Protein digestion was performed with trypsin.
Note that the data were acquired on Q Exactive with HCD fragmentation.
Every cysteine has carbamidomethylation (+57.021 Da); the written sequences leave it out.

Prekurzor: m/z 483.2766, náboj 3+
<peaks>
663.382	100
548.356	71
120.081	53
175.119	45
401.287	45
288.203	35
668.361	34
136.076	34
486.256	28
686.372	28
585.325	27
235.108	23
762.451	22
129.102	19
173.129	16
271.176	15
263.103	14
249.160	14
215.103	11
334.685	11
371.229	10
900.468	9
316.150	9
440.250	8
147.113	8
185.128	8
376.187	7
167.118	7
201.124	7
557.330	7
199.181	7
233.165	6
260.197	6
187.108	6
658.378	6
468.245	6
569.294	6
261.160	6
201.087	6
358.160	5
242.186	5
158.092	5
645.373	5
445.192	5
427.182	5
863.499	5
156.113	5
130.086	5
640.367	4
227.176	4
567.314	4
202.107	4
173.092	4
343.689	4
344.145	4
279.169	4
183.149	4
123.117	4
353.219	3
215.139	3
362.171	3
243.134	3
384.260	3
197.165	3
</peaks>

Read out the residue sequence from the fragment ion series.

The precursor appears at m/z 483.2766 with charge 3+; its neutral mass is 1446.808 Da.

Reading from the C-terminal end, the y series starts at water plus a proton (19.018):
y1 175.119: +156.101 = R
y2 288.203: +113.084 = L/I
y3 401.287: +113.084 = L/I
y4 548.356: +147.069 = F
y5 663.382: +115.026 = D
y6 762.451: +99.069 = V
y7 863.499: +101.048 = T
MH+ minus the last y ion: 584.32 = residues not identified by this step

b ions in order from the N-terminus, measured from a proton (1.007):
b2 242.186: +241.179 = possibly K + L/I
b3 371.229: +129.043 = E
b4 486.256: +115.027 = D
b5 585.325: +99.069 = V
b6 686.372: +101.047 = T
b8 900.468: +214.096 = possibly D + V

Partial sequence: <gap 241.179>EDVTVDFLLR. I and L are not distinguished.

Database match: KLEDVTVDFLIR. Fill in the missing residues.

KL accounts for the 241.179 gap (calc. 241.179).
Total: 1446.808 Da calculated, 1446.808 Da from the precursor.

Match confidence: confident, 99%
Fragment ions: 120.081 immonium F; 158.092 y1-NH3; 173.129 int(VT-CO); 175.119 y1; 187.108 int(DV-CO); 199.181 int(LI-CO); 201.124 int(VT); 215.103 int(DV); 215.139 int(LE-CO); 227.176 int(LI); 233.165 int(FL-CO); 235.108 int(DF-CO); 242.186 b2; 243.134 int(LE); 261.160 int(FL); 263.103 int(DF); 271.176 y2-NH3; 288.203 y2; 316.150 int(DVT); 334.685 b6-H2O^2; 343.689 b6^2; 344.145 int(EDV); 353.219 b3-H2O; 358.160 int(LED); 362.171 int(VDF); 371.229 b3; 376.187 int(DFL); 384.260 y3-NH3; 401.287 y3; 445.192 int(EDVT); 468.245 b4-H2O; 486.256 b4; 548.356 y4; 557.330 a5; 567.314 b5-H2O; 585.325 b5; 645.373 y5-H2O; 658.378 a6; 663.382 y5; 668.361 b6-H2O; 686.372 b6; 762.451 y6; 863.499 y7; 900.468 b8